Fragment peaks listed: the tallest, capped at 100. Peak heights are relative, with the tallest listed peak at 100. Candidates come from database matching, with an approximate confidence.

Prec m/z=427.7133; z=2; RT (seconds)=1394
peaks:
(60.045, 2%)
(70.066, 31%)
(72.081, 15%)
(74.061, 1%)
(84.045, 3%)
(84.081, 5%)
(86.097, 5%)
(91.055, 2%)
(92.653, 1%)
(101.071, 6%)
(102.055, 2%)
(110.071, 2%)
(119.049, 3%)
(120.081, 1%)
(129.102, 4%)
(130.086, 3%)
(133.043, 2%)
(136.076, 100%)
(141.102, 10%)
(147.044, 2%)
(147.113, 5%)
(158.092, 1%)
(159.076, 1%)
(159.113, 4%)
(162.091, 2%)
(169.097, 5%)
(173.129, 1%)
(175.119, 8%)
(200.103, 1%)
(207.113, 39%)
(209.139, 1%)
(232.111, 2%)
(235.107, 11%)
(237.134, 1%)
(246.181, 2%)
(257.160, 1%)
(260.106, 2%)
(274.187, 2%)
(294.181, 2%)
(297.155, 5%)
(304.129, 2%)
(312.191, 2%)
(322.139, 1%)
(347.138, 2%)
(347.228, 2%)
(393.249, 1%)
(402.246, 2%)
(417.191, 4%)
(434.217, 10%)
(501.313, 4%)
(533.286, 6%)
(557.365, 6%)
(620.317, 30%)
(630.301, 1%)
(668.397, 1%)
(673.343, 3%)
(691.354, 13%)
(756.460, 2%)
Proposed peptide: YASVC(cam)VR
Probability: 99%
Calculated mass: 853.4116 Da | Precursor error: +0.5 ppm | Backbone bonds with an ion: 6 of 6 | Organism: Sparus aurata
Fragment annotation: 136.076 is immonium Y | 207.113 is a2 | 620.317 is y5 | 72.081 is immonium V | 691.354 is y6 | 235.107 is b2 | 434.217 is y3 | 175.119 is y1 | 533.286 is y4 | 417.191 is y3-17 | 673.343 is y6-18 | 274.187 is y2 | 260.106 is internal-VC(cam) | 232.111 is internal-VC(cam)-28 | 133.043 is immonium C(cam) | 347.138 is internal-SVC(cam) | 304.129 is b3-18 | 60.045 is immonium S | 257.160 is y2-17 | 322.139 is b3 | 158.092 is y1-17 | 159.076 is internal-AS

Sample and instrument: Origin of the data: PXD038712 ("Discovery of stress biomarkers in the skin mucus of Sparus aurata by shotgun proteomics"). Biological source: Sparus aurata. Sample details: material: skin mucus; treatment: hypoxia. Proteolysis: trypsin. Spectrometer: Q Exactive.